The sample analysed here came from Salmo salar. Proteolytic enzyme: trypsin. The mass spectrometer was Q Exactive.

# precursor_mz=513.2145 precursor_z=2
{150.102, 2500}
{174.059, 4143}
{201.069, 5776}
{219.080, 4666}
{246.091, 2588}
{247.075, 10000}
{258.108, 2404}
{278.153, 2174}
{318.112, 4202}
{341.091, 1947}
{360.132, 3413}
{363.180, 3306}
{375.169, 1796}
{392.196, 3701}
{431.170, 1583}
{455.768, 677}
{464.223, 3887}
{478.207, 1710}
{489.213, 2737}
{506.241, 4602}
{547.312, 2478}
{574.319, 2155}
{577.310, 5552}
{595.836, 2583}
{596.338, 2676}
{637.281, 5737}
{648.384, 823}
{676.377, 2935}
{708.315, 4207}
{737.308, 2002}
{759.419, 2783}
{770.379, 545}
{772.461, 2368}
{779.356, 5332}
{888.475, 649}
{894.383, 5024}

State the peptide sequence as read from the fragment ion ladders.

The precursor at m/z 513.2145, charge 2+, has a neutral mass of 1024.414 Da.

y ions read from the C-terminal end; the starting point is water plus a proton (19.018):
y2 278.153: +259.135 = maybe K + M; order not shown
y3 392.196: +114.043 = N
y4 506.241: +114.045 = N
y5 637.281: +131.040 = M
y6 708.315: +71.034 = A
y7 779.356: +71.041 = A
y8 894.383: +115.027 = D
What is left from the last y ion to MH+: 131.04 = M

We read the b series from the N-terminus, starting from a proton (1.007):
b2 247.075: +246.068 = maybe D + M; order not shown
b3 318.112: +71.037 = A

Partial sequence: MDAAMNN{259.135}.

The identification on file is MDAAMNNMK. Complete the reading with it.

MK accounts for the 259.135 gap (calc. 259.135).
The peptide's calculated mass is 1024.414 Da.

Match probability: 0.99
Peak labels: a2 (219.080); int. MN (246.091); b2 (247.075); int. DAA (258.108); y2 (278.153); b3 (318.112); int. MNN (360.132); y3-17 (375.169); y3 (392.196); int. AMNN (431.170); y4-17 (489.213); y4 (506.241); y5 (637.281); y6 (708.315); y7 (779.356); y8 (894.383)